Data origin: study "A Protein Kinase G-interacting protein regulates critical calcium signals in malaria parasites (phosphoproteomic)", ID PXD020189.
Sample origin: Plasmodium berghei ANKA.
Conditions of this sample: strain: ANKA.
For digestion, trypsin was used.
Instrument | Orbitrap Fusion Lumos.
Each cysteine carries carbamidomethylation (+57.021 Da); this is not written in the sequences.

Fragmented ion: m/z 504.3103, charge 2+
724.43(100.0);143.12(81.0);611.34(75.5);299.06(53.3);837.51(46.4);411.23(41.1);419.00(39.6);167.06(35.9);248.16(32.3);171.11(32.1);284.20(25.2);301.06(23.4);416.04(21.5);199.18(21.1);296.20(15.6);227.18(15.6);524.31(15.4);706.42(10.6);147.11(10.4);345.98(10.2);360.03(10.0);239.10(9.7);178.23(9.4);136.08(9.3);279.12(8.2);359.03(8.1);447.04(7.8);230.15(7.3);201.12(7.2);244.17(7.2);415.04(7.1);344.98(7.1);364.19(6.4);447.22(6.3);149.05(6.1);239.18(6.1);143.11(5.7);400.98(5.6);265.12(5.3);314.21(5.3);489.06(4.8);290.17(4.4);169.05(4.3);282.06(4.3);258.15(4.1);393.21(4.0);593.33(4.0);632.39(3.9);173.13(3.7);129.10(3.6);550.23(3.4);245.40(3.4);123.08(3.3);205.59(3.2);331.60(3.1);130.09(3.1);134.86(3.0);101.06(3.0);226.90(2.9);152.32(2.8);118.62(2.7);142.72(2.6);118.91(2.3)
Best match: GLILSIYTK
How sure: 99%
Modifications: none
Molecular formula: C48H82N10O13
Monoisotopic mass: 1006.6063 Da
Cleavages seen: 7 of 8
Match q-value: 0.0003
Taxon: Plasmodium berghei
Neutral mass: 1006.606 Da
Order not fixed by the main ion series: G1-L2
Peak assignments: y1-H2O (129.10), y1-NH3 (130.09), immonium Y (136.08), a2 (143.12), y1 (147.11), b2 (171.11), int LS-CO (173.13), int LI-CO (199.18), int LS (201.12), int LI (227.18), y2-H2O (230.15), y2 (248.16), int YT (265.12), b3 (284.20), int ILS-H2O (296.20), int ILS (314.21), int SIY (364.19), y3-H2O (393.21), y3 (411.23), y4 (524.31), y5-H2O (593.33), y5 (611.34), y6-H2O (706.42), y6 (724.43), y7 (837.51)